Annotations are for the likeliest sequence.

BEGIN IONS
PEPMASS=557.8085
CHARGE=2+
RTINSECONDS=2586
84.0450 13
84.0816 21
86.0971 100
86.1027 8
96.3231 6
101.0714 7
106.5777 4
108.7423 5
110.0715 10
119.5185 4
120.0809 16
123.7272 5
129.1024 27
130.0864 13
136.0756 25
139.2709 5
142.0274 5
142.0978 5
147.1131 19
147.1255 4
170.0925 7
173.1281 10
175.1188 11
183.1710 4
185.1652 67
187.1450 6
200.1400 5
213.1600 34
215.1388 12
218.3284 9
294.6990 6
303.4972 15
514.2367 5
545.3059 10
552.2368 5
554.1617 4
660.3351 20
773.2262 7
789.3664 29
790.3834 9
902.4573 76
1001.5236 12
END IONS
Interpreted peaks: 84.05 -> Imm-E-H2O, 86.10 -> Imm-L/I, 101.07 -> Imm-Q, 175.12 -> y1+, 185.17 -> a2+, 213.16 -> b2+, 545.31 -> y4+, 660.34 -> y5+, 789.37 -> y6+, 902.46 -> y7+, 1001.52 -> y8+
Peptide matches: {"IVLEDELQR": "high, 99%"}
Modifications: none; Molecular formula: C48H83N13O17; Calculated mass: 1113.6030 Da; Precursor mass error: -0.5 ppm; Intensity explained: 57%; Bond coverage: 6 of 8; Protein's organism: Drosophila melanogaster; Stretches of unproven order: E6-Q8

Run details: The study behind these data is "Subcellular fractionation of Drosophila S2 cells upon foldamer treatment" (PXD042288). Material from Drosophila melanogaster was analysed. Sample details: material: cultured cells; medium: Schneider's Drosophila medium; time: 48 h. Digestion protease: trypsin. MS/MS on Q Exactive HF, fragmentation by HCD.